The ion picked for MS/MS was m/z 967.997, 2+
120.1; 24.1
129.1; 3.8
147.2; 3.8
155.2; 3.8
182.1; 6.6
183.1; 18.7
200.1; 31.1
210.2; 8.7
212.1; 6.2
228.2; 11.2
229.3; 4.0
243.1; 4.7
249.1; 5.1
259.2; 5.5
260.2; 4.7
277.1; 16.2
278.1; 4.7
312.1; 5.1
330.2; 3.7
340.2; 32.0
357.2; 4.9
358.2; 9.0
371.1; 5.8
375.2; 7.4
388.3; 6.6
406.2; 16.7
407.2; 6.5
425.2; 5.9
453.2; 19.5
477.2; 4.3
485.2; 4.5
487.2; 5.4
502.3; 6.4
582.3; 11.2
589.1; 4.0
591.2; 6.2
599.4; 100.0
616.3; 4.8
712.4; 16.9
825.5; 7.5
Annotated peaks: 120.1 [Imm-F]; 129.1 [y1-H2O]; 147.2 [y1]; 200.1 [a2]; 210.2 [b2-H2O]; 228.2 [b2]; 260.2 [y2]; 357.2 [b3-H2O]; 358.2 [b3-NH3]; 375.2 [b3]; 388.3 [y3]; 487.2 [b4-NH3]; 502.3 [y4]; 582.3 [y5-NH3]; 599.4 [y5]; 616.3 [b5-NH3]; 712.4 [y6]; 825.5 [y7]
Assignment: QVFEEANYEIIPNQIK
Match confidence: 0.99
Modifications: none; Theoretical neutral mass: 1933.9785 Da; Intensity explained: 59%; Bonds covered: 9 of 15; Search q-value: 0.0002

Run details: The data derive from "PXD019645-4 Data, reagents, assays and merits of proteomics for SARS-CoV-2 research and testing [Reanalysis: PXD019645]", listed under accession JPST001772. The digestion used trypsin. Source instrument: Orbitrap Fusion Lumos. Fragments were measured at unit resolution, so match them within 0.5 m/z.